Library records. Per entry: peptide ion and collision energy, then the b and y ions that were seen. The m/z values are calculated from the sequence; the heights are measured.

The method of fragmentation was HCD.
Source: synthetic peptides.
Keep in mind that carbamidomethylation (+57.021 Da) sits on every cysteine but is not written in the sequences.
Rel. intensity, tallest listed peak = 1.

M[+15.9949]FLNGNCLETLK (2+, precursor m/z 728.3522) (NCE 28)
147.113 / 0.180 [y1]
260.197 / 0.120 [y2]
295.111 / 0.950 [b2]
361.245 / 0.270 [y3]
408.195 / 0.860 [b3]
490.287 / 0.180 [y4]
522.238 / 0.090 [b4]
524.758 / 0.020 [y9(2+)]
579.260 / 0.040 [b5]
581.300 / 0.040 [y10(2+)]
603.371 / 0.100 [y5]
654.834 / 0.020 [y11(2+)]
693.302 / 0.020 [b6]
763.402 / 0.140 [y6]
853.333 / 0.010 [b7]
877.445 / 0.100 [y7]
934.466 / 0.520 [y8]
1048.509 / 1.000 [y9]
1095.460 / 0.020 [b9]
1161.593 / 0.530 [y10]
1308.662 / 0.070 [y11]

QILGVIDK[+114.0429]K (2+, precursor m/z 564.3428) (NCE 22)
147.113 / 0.090 [y1]
242.150 / 0.560 [b2]
355.234 / 0.240 [b3]
387.229 / 0.060 [y6(2+)]
389.251 / 0.140 [y2]
412.255 / 0.090 [b4]
443.771 / 0.200 [y7(2+)]
504.278 / 0.260 [y3]
511.324 / 0.150 [b5]
617.362 / 0.770 [y4]
624.408 / 0.050 [b6]
716.430 / 0.170 [y5]
773.452 / 0.810 [y6]
886.536 / 1.000 [y7]

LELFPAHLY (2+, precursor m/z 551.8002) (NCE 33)
182.081 / 0.150 [y1]
243.134 / 1.000 [b2]
295.165 / 0.040 [y2]
300.661 / 0.070 [y5(2+)]
356.218 / 0.200 [b3]
374.195 / 0.030 [y6(2+)]
432.224 / 0.320 [y3]
503.261 / 0.040 [y4]
600.314 / 0.820 [y5]
747.382 / 0.370 [y6]
860.466 / 0.280 [y7]
989.509 / 0.090 [y8]

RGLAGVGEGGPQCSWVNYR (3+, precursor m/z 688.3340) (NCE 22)
175.119 / 0.100 [y1]
338.182 / 0.160 [y2]
369.190 / 0.030 [y5(2+)]
370.706 / 0.040 [b8(2+)]
398.251 / 0.060 [b4]
399.217 / 0.110 [b9(2+)]
427.728 / 0.070 [b10(2+)]
452.225 / 0.480 [y3]
455.272 / 0.050 [b5]
476.254 / 0.040 [b11(2+)]
492.721 / 0.160 [y7(2+)]
540.283 / 0.260 [b12(2+)]
551.294 / 0.420 [y4]
554.341 / 0.350 [b6]
605.277 / 1.000 [y9(2+)]
620.299 / 0.400 [b13(2+)]
633.788 / 0.310 [y10(2+)]
662.299 / 0.240 [y11(2+)]
663.815 / 0.140 [b14(2+)]
726.820 / 0.050 [y12(2+)]
737.373 / 0.370 [y5]
740.405 / 0.300 [b8]
755.331 / 0.130 [y13(2+)]
756.854 / 0.170 [b15(2+)]
797.426 / 0.290 [b9]
804.865 / 0.020 [y14(2+)]
806.388 / 0.130 [b16(2+)]
824.405 / 0.510 [y6]
854.448 / 0.820 [b10]
863.410 / 0.050 [b17(2+)]
944.942 / 0.090 [b18(2+)]
953.947 / 0.020 [y18(2+)]
984.436 / 0.490 [y7]
1079.559 / 0.170 [b12]
1112.494 / 0.060 [y8]
1209.547 / 0.110 [y9]
1239.590 / 0.020 [b13]
1266.568 / 0.030 [y10]
1326.622 / 0.060 [b14]

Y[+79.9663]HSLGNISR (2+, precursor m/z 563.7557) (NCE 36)
175.119 / 0.170 [y1]
262.151 / 0.050 [y2]
375.235 / 0.040 [y3]
381.096 / 0.860 [b2]
442.241 / 0.220 [y8(2+)]
468.128 / 0.100 [b3]
489.278 / 0.020 [y4]
546.299 / 0.220 [y5]
581.212 / 0.020 [b4]
659.383 / 0.280 [y6]
746.416 / 1.000 [y7]
752.276 / 0.070 [b6]

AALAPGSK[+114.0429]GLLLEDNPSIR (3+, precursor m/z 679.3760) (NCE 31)
143.081 / 0.080 [b2]
175.119 / 0.040 [y1]
236.648 / 0.010 [y4(2+)]
256.166 / 0.440 [b3]
327.203 / 0.100 [b4]
375.235 / 0.020 [y3]
472.288 / 0.150 [y4]
586.331 / 0.160 [y5]
701.358 / 0.160 [y6]
734.910 / 0.020 [y12(2+)]
778.426 / 0.020 [y13(2+)]
806.936 / 0.020 [y14(2+)]
830.400 / 0.270 [y7]
855.463 / 1.000 [y15(2+)]
890.981 / 0.120 [y16(2+)]
943.484 / 0.210 [y8]
980.552 / 0.020 [b10]
1056.568 / 0.090 [y9]
1093.636 / 0.020 [b11]
1169.652 / 0.020 [y10]
1226.674 / 0.080 [y11]

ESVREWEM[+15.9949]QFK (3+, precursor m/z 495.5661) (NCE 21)
147.113 / 0.220 [y1]
217.082 / 0.030 [b2]
285.141 / 0.110 [y4(2+)]
294.181 / 0.160 [y2]
349.663 / 0.120 [y5(2+)]
422.240 / 0.160 [y3]
442.702 / 0.120 [y6(2+)]
507.223 / 0.020 [y7(2+)]
532.229 / 0.030 [b8(2+)]
569.275 / 1.000 [y4]
585.274 / 0.590 [y8(2+)]
634.808 / 0.280 [y9(2+)]
678.324 / 0.170 [y10(2+)]
698.318 / 0.950 [y5]
884.397 / 0.070 [y6]
1013.440 / 0.030 [y7]

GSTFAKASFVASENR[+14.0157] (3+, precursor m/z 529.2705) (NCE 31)
145.061 / 0.020 [b2]
189.135 / 0.040 [y1]
260.130 / 0.030 [y4(2+)]
295.648 / 0.040 [y5(2+)]
303.178 / 0.180 [y2]
345.182 / 0.010 [y6(2+)]
393.177 / 0.010 [b4]
432.220 / 0.160 [y3]
464.214 / 0.030 [b5]
519.252 / 0.610 [y4]
561.799 / 0.050 [y10(2+)]
590.289 / 1.000 [y5]
592.309 / 0.030 [b6]
597.317 / 0.040 [y11(2+)]
663.346 / 0.040 [b7]
670.852 / 0.050 [y12(2+)]
689.358 / 0.160 [y6]
721.375 / 0.030 [y13(2+)]
750.378 / 0.080 [b8]
836.426 / 0.030 [y7]
897.446 / 0.240 [b9]
923.458 / 0.050 [y8]
994.495 / 0.050 [y9]
996.515 / 0.050 [b10]

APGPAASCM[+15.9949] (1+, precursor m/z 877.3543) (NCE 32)
166.053 / 0.140 [y1]
169.097 / 0.160 [b2]
226.119 / 0.180 [b3]
323.171 / 0.600 [b4]
326.084 / 0.430 [y2]
394.208 / 1.000 [b5]
413.116 / 0.300 [y3]
465.246 / 0.700 [b6]
484.153 / 0.180 [y4]
552.278 / 0.200 [b7]
555.190 / 0.030 [y5]
652.243 / 0.460 [y6]
709.264 / 0.450 [y7]
712.308 / 0.160 [b8]
806.317 / 0.530 [y8]

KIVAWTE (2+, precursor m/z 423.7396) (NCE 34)
148.060 / 1.000 [y1]
242.186 / 0.040 [b2]
249.108 / 0.630 [y2]
299.689 / 0.020 [b5(2+)]
341.255 / 0.160 [b3]
412.292 / 0.160 [b4]
435.187 / 0.020 [y3]
598.371 / 0.150 [b5]
699.419 / 0.100 [b6]